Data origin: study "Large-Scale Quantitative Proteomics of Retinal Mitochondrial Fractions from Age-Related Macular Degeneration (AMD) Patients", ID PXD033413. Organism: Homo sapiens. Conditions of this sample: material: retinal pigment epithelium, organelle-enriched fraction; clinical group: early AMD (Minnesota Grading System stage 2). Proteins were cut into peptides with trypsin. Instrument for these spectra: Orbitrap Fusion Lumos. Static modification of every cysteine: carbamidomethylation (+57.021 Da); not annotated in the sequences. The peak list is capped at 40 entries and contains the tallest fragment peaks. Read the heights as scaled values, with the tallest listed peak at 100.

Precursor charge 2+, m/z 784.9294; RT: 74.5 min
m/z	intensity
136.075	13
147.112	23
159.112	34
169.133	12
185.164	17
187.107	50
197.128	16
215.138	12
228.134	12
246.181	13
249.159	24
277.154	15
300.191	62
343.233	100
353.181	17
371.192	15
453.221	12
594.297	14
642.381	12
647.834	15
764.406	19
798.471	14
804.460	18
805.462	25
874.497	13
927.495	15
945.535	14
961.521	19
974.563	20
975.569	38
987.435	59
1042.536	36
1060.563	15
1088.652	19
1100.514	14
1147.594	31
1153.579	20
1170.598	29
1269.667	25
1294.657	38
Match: SVIVQDEGVDAIPVK
Conf.: very strong, 99%
PTMs: none; Molecular formula: C69H117N17O24; Monoisotopic mass: 1567.8457 Da; Mass error: -0.9 ppm; Share of listed intensity explained: 47%; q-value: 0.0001; From protein: Plexin-B2 (PLXNB2, O15031); Precursor neutral mass: 1567.844 Da; Specificity: one end was not made by the enzyme
What each peak is:
147.112: y1
159.112: a2
169.133: internal PV-CO
187.107: b2
197.128: internal PV
228.134: internal VQ
246.181: y2
300.191: b3
343.233: y3
642.381: y6
798.471: y8
1042.536: y10
1153.579: y11-NH3
1170.598: y11
1269.667: y12